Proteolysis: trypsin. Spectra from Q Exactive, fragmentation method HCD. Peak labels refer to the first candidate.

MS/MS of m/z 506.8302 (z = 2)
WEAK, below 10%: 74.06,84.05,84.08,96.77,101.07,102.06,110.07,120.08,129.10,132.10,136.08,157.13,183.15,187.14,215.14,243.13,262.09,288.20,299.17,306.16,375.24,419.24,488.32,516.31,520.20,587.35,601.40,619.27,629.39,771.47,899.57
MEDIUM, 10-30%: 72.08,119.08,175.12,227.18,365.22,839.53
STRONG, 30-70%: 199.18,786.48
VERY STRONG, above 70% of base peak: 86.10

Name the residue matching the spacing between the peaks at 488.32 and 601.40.
Between the peaks lies a gap of 113.08, matching leucine or isoleucine (L/I), for which the residue mass is 113.08.

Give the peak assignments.
immonium L/I (86.10) | y7 (786.48) | a2 (199.18) | y1 (175.12) | b2 (227.18) | y5 (601.40) | y4 (488.32) | y2 (288.20) | immonium Q-NH3 (84.05) | y3 (375.24) | immonium Q (101.07) | y8 (899.57) | internal-LGQ (299.17)

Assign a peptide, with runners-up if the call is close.
LLGQLLSLR
Posterior probability: 99%

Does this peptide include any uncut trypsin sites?
There are none.